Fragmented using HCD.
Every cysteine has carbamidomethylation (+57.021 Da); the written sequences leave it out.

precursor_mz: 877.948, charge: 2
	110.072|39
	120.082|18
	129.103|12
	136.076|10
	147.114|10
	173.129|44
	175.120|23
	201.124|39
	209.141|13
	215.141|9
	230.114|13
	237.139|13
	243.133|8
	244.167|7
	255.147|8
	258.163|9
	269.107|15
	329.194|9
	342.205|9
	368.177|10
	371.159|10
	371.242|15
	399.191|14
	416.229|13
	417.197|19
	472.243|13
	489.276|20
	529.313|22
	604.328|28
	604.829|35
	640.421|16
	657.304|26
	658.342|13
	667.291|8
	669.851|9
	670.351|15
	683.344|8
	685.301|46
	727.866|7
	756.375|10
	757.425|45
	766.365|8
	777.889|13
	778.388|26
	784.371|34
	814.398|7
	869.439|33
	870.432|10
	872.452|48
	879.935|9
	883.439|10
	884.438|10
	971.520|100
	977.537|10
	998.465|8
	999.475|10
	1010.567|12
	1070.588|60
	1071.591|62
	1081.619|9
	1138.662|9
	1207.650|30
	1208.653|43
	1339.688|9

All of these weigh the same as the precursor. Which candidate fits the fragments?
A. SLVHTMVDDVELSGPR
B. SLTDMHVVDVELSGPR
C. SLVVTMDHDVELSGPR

Selected: B, SLTDMHVVDVELSGPR.

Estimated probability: 0.99
Annotated peaks: 110.072 (imm H), 173.129 (a2+), 175.120 (y1+), 201.124 (b2+), 215.141 (LT internal), 243.133 (EL internal), 255.147 (y2-NH3+), 269.107 (MH internal), 329.194 (y3+), 342.205 (VEL internal), 368.177 (MHV internal), 399.191 (b4-H2O+), 416.229 (y4+), 417.197 (b4+), 529.313 (y5+), 604.328 (y11++), 604.829 (y11++ 13C), 657.304 (a6+), 667.291 (b6-H2O+), 669.851 (y12++), 685.301 (b6+), 756.375 (a7+), 757.425 (y7+), 766.365 (b7-H2O+), 777.889 (y14++), 784.371 (b7+), 869.439 (precursor-NH3++), 872.452 (y8+), 883.439 (b8+), 884.438 (b8+ 13C), 971.520 (y9+), 998.465 (b9+), 999.475 (b9+ 13C), 1070.588 (y10+), 1071.591 (y10+ 13C), 1207.650 (y11+), 1208.653 (y11+ 13C)